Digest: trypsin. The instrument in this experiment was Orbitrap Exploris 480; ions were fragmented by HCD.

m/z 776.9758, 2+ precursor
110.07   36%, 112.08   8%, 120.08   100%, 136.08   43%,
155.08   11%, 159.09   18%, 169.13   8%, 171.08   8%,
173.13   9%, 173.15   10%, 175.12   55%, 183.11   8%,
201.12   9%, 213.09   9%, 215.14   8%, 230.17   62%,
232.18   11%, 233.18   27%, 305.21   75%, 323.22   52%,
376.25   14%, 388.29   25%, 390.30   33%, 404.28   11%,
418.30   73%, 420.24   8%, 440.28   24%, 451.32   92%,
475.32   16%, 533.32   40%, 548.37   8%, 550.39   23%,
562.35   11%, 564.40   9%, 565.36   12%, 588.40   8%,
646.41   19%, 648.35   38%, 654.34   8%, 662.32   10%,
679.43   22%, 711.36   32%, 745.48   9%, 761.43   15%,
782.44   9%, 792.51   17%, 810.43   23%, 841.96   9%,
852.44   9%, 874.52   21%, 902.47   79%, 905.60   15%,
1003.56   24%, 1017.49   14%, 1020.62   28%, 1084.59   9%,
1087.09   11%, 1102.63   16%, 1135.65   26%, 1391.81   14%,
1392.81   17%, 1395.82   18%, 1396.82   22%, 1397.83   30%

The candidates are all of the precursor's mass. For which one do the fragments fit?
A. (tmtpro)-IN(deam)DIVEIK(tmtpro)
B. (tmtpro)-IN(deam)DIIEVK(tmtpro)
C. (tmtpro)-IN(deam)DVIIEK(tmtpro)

(tmtpro)-IN(deam)DIIEVK(tmtpro), option B. Matched b and y fragment ions: 11 for A, 14 for B and 8 for C.

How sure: very high
Ions assigned:
mz,ion
305.21,whole tag
390.30,a1
418.30,b1
451.32,y1
533.32,b2
550.39,y2
648.35,b3
679.43,y3
761.43,b4
792.51,y4
874.52,b5
905.60,y5
1003.56,b6
1020.62,y6
1102.63,b7
1135.65,y7